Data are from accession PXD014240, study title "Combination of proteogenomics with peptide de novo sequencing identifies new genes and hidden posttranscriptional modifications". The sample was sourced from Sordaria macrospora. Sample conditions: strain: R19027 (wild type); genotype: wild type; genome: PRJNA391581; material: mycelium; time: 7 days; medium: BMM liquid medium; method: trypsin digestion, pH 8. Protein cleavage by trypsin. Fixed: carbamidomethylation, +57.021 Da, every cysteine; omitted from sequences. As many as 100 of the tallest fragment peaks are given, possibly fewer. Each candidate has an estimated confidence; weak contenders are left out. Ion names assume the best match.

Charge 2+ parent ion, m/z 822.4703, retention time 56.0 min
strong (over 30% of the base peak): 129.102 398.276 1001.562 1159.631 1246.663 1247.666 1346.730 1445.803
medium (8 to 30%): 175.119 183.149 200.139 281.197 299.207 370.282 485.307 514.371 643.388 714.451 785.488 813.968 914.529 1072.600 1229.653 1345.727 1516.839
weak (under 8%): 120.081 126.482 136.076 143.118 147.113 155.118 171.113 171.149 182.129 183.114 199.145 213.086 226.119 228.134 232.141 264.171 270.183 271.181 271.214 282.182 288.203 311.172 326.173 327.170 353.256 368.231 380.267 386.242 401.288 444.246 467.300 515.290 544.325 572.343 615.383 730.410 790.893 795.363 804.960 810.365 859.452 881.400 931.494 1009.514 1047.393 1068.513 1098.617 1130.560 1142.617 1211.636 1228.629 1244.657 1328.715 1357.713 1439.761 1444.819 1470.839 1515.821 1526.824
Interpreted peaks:
175.119 → y1 +R
288.203 → y2 +L
401.288 → y3 +L
514.371 → y4 +L
714.451 → y6 +AE
785.488 → y7 +A
914.529 → y8 +E
1001.562 → y9 +S
1072.600 → y10 +A
1159.631 → y11 +S
1246.663 → y12 +S
1345.727 → y13 +V
200.139 → b2 +KA
299.207 → b3 +V
398.276 → b4 +V
485.307 → b5 +S
572.343 → b6 +S
730.410 → b8 +AS
859.452 → b9 +E
1130.560 → b12 +AAE
1328.715 → y13-NH3
182.129 → b2-H2O
183.114 → b2-NH3
281.197 → b3-H2O
282.182 → b3-NH3
380.267 → b4-H2O
467.300 → b5-H2O
271.214 → a3
370.282 → a4
143.118 → int. AV-CO
171.113 → int. AV
171.149 → int. VV-CO
199.145 → int. VV
270.183 → int. AVV
1247.666 → y12 M+1
Rank 1: KAVVSSASEAAELLLR, very high, 99%
Monoisotopic mass: 1642.9254 Da; Matched intensity: 62%; Backbone bonds with an ion: 13 of 15; Protein: CCT-beta (SMACR_03648, A0A8S9A137); Residues the ladder does not order: K1-A2, A11-E12